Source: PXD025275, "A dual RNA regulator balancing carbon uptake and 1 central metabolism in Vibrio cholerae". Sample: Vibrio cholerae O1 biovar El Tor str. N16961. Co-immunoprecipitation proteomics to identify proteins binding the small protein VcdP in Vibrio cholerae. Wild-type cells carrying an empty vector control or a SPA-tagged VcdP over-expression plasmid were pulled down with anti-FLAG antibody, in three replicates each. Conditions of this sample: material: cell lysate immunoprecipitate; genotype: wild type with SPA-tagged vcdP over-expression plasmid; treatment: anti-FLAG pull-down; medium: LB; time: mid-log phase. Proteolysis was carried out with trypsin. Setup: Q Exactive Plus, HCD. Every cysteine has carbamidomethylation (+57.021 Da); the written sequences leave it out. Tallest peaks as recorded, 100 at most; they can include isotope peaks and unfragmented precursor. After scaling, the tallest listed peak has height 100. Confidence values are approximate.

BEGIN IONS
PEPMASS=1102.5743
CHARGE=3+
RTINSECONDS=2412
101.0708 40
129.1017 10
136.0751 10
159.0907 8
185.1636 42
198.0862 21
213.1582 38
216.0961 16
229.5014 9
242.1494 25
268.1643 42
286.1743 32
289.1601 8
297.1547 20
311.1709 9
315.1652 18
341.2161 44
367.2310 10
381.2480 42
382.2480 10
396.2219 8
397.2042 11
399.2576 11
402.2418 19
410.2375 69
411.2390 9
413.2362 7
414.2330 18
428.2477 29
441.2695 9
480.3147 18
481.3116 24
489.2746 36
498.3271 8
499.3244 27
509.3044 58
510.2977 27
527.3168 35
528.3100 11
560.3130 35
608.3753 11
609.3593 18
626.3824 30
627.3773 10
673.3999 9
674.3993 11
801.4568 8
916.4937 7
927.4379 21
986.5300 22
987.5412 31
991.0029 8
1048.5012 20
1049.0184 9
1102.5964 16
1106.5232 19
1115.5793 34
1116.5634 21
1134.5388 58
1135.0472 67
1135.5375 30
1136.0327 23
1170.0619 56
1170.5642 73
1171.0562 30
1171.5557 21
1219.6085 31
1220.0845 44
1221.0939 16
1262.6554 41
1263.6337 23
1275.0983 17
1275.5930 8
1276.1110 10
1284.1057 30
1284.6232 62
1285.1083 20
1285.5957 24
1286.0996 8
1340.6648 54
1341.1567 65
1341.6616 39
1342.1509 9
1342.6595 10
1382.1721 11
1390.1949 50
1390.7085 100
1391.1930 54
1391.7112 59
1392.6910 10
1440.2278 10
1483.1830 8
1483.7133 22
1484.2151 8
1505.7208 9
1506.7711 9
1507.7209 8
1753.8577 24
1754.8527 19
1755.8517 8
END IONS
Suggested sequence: VLQSVVIEVAGDDQVTFDKFEANQLASLNR (secure)
Modifications: none
Formula: C145H233N39O49
Monoisotopic mass: 3304.6939 Da
Cleavages seen: 21 of 29
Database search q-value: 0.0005
From protein: Na(+)-translocating NADH-quinone reductase subunit A (nqrA, Q9KPS1)
Taxon: Vibrio cholerae
Observed mass: 3304.701 Da
Residues whose order the peaks leave open: V1-L2, G11-D12, Q14-V15, T16-K19, A22-N23, N29-R30
What each peak is:
101.0708 immonium Q
185.1636 a2
198.0862 QS-H2O internal
213.1582 b2
216.0961 QS internal
242.1494 LQ internal
268.1643 SVV-H2O internal
286.1743 SVV internal
289.1601 y2
297.1547 QSV-H2O internal
315.1652 QSV internal
341.2161 b3
399.2576 SVVI internal
402.2418 y3
410.2375 b4-H2O
411.2390 b4-H2O isotope
413.2362 IEVA internal
414.2330 QSVV internal
428.2477 b4
441.2695 VVIE internal
489.2746 y4
499.3244 a5
509.3044 b5-H2O
510.2977 b5-NH3
527.3168 b5
560.3130 y5
608.3753 b6-H2O
609.3593 b6-NH3
626.3824 b6
673.3999 y6
801.4568 y7
986.5300 y9
991.0029 y17 2+
1048.5012 y18 2+
1115.5793 y10
1134.5388 y20 2+
1135.0472 y20 2+ isotope
1170.0619 y21 2+
1170.5642 y21 2+ isotope
1171.0562 y21 2+ 2nd isotope
1171.5557 y21 2+ 3rd isotope
1219.6085 y22 2+
1262.6554 y11
1275.0983 y23-H2O 2+
1275.5930 y23-H2O 2+ isotope
1284.1057 y23 2+
1340.6648 y24 2+
1341.1567 y24 2+ isotope
1341.6616 y24 2+ 2nd isotope
1390.1949 y25 2+
1390.7085 y25 2+ isotope
1753.8577 y15
1754.8527 y15 isotope
1755.8517 y15 2nd isotope